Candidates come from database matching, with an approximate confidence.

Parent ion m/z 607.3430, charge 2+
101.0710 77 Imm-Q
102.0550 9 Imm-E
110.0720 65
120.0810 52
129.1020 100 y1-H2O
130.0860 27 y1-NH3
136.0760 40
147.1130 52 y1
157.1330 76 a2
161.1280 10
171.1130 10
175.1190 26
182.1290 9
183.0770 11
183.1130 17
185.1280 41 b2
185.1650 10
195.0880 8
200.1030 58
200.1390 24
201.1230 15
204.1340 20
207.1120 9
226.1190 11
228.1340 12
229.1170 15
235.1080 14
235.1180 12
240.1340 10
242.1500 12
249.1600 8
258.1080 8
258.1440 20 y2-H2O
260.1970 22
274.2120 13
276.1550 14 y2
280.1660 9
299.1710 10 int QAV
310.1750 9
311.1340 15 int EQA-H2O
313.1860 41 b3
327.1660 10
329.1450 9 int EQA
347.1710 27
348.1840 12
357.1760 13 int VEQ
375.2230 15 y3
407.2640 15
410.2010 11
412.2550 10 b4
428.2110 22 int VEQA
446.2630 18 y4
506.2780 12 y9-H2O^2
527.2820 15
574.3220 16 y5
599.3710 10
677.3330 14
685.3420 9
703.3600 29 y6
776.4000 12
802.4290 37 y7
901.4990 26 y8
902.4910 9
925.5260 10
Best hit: ALQVVEQAVEK (confidence 0.99)
PTMs: none | Monoisotopic mass: 1212.6714 Da | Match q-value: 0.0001 | Source protein: Aflatoxin B1 aldehyde reductase member 2 (NCU07240, V5ILS1) | Protein positions: 247-257 | Observed mass: 1212.671 Da | Residues whose order the peaks leave open: A1-L2

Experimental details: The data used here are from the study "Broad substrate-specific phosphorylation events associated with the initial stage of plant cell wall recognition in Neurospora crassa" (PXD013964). Taxonomy: Neurospora crassa. Experimental condition: strain: FGSC 2489; genotype: wild type; medium: Vogel's salts, pre-grown on 2% sucrose; treatment: glucomannodextrins; dose: 2 mM; time: 2 minute. Peptides were generated by digestion with trypsin. The instrument used was Q Exactive.